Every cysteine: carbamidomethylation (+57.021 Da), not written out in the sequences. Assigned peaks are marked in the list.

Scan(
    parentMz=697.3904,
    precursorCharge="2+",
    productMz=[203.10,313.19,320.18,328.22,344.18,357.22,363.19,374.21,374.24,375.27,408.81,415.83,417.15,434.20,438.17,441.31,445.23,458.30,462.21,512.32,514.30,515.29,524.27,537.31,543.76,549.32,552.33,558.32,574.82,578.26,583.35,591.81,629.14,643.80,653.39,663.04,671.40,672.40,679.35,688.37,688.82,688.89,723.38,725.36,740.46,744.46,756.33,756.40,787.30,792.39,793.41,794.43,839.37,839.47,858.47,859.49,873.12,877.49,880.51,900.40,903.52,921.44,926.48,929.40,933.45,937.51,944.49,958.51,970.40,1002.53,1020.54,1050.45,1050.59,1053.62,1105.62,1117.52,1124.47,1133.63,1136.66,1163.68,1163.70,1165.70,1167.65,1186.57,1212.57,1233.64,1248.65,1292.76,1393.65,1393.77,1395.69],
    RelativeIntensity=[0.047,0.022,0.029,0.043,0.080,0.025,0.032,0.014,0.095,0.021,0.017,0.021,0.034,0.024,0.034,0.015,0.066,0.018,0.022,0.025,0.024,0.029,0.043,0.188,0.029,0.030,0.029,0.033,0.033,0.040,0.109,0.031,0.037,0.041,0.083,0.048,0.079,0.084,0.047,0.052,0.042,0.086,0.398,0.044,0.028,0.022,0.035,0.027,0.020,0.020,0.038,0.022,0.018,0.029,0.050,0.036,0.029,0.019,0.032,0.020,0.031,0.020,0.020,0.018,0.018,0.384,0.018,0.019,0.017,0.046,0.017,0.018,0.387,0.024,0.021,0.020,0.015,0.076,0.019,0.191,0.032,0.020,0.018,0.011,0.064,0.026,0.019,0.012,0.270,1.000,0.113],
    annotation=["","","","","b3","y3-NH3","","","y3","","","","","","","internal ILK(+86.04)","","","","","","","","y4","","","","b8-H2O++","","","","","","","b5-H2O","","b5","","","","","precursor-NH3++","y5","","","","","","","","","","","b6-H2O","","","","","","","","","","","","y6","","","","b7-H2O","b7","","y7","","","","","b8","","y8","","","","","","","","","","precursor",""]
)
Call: TEILK(+86.04)WYLNK [90%]
PTMs: hydroxyisobutyrylation on K5 | Molecular formula: C67H104N14O18 | Calculated mass: 1392.7653 Da

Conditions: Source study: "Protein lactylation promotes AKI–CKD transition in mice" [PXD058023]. Sample organism: Mus musculus. Conditions of this sample: material: kidney. Proteolysis: trypsin. Instrument for these spectra: timsTOF Pro. Processing: isotope clusters collapsed and converted to charge 1; other peaks left as measured.